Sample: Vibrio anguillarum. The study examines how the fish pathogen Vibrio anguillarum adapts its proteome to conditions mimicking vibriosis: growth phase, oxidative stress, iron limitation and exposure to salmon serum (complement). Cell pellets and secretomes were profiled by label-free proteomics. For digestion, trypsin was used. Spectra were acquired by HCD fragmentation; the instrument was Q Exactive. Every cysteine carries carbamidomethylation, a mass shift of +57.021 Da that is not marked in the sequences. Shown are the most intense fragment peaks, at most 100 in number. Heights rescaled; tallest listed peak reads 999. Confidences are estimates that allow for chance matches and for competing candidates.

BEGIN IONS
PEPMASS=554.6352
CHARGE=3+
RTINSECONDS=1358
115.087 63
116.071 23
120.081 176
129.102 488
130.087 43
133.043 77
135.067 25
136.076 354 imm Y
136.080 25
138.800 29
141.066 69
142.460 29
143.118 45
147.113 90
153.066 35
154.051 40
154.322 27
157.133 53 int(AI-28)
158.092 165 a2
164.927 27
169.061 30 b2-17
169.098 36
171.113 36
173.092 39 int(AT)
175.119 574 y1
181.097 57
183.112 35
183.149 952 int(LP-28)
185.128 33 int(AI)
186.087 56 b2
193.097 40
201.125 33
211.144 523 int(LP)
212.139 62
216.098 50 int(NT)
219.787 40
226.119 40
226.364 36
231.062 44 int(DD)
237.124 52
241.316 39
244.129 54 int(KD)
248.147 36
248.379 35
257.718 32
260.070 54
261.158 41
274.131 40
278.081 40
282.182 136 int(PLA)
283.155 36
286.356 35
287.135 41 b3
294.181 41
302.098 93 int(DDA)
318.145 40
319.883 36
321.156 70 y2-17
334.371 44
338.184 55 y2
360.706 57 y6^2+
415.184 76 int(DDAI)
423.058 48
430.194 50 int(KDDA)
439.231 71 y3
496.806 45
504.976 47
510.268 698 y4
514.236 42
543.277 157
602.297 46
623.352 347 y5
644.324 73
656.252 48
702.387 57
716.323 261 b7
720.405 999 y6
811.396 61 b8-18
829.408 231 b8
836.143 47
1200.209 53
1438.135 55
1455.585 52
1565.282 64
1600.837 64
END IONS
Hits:
  ANTKDDAILPLATYR (prob. 99%)
PTMs: none; Calculated monoisotopic mass: 1660.8784 Da; Share of listed intensity explained: 66%; Cleavages seen: 10 of 14; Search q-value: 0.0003; Neutral mass: 1660.884 Da